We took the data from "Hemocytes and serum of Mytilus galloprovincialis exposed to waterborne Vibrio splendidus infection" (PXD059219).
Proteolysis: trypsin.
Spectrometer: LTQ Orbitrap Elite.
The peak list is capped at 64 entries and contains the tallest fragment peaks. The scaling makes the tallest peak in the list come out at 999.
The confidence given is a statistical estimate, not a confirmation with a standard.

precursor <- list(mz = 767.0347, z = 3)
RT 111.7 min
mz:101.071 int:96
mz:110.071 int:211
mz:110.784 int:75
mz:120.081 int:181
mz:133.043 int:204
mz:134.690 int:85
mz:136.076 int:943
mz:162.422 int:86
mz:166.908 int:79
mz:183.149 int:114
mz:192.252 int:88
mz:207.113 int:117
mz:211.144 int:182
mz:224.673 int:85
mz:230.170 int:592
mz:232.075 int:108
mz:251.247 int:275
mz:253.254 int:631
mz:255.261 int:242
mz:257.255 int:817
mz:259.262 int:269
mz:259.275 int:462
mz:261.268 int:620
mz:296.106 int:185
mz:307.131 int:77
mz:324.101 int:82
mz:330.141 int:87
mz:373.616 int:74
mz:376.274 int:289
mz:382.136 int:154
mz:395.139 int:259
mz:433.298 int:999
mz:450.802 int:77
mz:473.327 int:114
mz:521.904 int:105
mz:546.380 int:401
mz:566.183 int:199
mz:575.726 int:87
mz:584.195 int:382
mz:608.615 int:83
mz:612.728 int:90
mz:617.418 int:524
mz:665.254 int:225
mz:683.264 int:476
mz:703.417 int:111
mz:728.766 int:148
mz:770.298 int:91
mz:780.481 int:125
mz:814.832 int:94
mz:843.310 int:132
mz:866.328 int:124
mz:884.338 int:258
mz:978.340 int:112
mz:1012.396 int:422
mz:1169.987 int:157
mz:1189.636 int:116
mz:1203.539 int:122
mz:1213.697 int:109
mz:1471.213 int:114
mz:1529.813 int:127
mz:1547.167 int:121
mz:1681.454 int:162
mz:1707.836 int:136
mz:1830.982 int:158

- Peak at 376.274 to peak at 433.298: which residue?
  A gap of 57.024 fits glycine (G), residue mass 57.021.

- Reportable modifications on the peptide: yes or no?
  Yes, this peptide has carbamidomethylation on C13 and a TMT 6/10/11-plex tag on K18.

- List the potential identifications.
  EDHSDVSNQLYAC[+57.0215]YAIGK[+229.1629]
Confidence in the match: 99%

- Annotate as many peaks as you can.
  y2 = 433.298; immonium Y = 136.076; intact tag = 230.170; y4 = 617.418; b6 = 683.264; b9 = 1012.396; y3 = 546.380; b5 = 584.195; y1 = 376.274; int YAC[+57.0215] = 395.139; b8 = 884.338; b6-H2O = 665.254; immonium H = 110.071; immonium C(cam) = 133.043; b5-H2O = 566.183; int C[+57.0215]Y-CO = 296.106; b3 = 382.136; y5 = 780.481; b8-H2O = 866.328; int AC[+57.0215] = 232.075; immonium Q = 101.071; b7 = 770.298; int SNQ = 330.141; int C[+57.0215]Y = 324.101

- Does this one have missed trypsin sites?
  No site was missed.

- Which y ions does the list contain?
  y1, y2, y3, y4 and y5.